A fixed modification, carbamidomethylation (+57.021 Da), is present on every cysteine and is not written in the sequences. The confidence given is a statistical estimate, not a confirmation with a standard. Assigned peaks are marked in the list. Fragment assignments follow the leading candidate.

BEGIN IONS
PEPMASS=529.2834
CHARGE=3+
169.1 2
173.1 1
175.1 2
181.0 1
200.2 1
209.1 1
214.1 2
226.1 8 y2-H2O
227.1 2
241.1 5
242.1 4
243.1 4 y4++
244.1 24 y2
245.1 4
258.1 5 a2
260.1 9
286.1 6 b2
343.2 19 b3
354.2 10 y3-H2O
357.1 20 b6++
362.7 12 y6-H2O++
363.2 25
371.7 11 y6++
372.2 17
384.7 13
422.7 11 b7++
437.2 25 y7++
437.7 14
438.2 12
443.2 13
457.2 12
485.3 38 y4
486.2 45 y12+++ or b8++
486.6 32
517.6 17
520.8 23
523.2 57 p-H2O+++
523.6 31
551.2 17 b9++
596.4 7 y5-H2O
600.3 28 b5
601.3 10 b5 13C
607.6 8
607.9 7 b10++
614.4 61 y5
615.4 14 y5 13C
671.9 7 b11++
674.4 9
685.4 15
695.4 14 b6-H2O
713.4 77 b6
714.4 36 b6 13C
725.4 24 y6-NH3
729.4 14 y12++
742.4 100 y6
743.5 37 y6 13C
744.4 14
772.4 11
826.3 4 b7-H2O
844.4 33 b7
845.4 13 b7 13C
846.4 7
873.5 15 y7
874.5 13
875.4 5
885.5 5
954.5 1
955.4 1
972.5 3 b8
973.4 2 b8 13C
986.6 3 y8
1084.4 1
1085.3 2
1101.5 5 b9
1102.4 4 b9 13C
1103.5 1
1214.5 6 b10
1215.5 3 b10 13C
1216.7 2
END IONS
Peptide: ERGEQLMQELKPK
How sure: high, 99%
Chemical formula: C67H116N20O22S | Precursor mass error: -0.6 ppm | Organism: Acidithiobacillus caldus | Observed mass: 1584.828 Da

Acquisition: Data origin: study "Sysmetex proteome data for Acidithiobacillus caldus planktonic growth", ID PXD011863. The sample was taken from Acidithiobacillus caldus. Digestion: trypsin. MS/MS acquired on LTQ Orbitrap Elite. Low-resolution MS/MS; allow 0.5 m/z on fragment masses.